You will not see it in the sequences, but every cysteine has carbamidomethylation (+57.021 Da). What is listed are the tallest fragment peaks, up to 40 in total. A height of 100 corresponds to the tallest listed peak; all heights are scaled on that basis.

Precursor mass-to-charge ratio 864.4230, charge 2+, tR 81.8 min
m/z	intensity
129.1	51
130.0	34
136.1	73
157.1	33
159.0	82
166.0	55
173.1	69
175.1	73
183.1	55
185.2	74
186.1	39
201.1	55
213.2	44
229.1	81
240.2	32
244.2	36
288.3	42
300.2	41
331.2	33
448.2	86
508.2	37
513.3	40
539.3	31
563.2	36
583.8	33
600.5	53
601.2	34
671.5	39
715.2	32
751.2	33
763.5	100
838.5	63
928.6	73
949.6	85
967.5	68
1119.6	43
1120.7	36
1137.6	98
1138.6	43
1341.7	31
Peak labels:
- 175.1: y1
- 448.2: y3
- 563.2: y4
- 838.5: y6
- 967.5: y7
- 1137.6: y9
- 1341.7: y11
- 671.5: y11 2+
- 715.2: y12 2+
- 229.1: b2
- 300.2: b3
- 157.1: y1-H2O
- 201.1: a2
- 159.0: immonium W
- 1138.6: y9 M+1
ID: LDASGFGIEFKDSWR
How sure: near certain, 99%
Other contenders: n/a
PTMs: none; Intensity explained: 41%; From protein: 1-aminocyclopropane-1-carboxylate deaminase (MSMEG_6740, A0R710); Residues: 127-141; Species: Mycolicibacterium smegmatis; Stretches of unproven order: L1-D2, G5-F6, G7-I8, F10-K11, S13-W14

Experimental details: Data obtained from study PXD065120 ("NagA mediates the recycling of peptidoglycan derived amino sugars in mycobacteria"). The sample was prepared from Mycolicibacterium smegmatis. Sample details: material: whole cells; medium: Middlebrook 7H9; time: mid-exponential phase (OD600 0.8); genotype: wild type. The protease here was trypsin. MS instrument: Orbitrap Fusion. MS2 resolution: low (0.5 m/z tolerance).